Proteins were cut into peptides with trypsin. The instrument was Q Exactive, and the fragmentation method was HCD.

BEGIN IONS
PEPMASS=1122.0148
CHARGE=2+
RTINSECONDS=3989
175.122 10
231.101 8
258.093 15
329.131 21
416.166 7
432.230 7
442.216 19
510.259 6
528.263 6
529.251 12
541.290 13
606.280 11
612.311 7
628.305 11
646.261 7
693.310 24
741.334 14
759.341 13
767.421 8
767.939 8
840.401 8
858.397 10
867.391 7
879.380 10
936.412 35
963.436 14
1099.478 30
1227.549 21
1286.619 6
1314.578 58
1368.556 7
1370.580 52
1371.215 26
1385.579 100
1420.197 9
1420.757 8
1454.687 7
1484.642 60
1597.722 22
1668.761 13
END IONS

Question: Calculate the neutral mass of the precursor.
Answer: Subtract 1.00728 from the m/z and multiply the result by 2: 2242.015 Da.

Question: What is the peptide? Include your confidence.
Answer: TESPC[Carbamidomethyl]ALVASQYGWSGNMER - firm

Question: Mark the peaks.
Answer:
| m/z | ion |
|---|---|
| 175.122 | y1 |
| 606.280 | y5 |
| 693.310 | y6 |
| 879.380 | y7 |
| 936.412 | y8 |
| 1099.478 | y9 |
| 1227.549 | y10 |
| 1314.578 | y11 |
| 1385.579 | y12 |
| 1484.642 | y13 |
| 1597.722 | y14 |
| 1668.761 | y15 |
| 963.436 | y17++ |
| 231.101 | b2 |
| 646.261 | b6 |
| 759.341 | b7 |
| 858.397 | b8 |
| 1368.556 | y12-NH3 |
| 741.334 | b7-H2O |
| 840.401 | b8-H2O |
| 258.093 | internal PC[Carbamidomethyl] |
| 329.131 | internal PC[Carbamidomethyl]A |
| 416.166 | internal SPC[Carbamidomethyl]A |
| 442.216 | internal PC[Carbamidomethyl]AL |

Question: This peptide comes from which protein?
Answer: Endoplasmin (HSP90B1, P14625), residues 641 to 660.

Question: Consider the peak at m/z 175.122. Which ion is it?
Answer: m/z 175.122 represents y1, namely the last residue (R), charge 1+.

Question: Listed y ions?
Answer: y1, y5, y6, y7, y8, y9, y10, y11, y12, y13, y14, y15 and y17.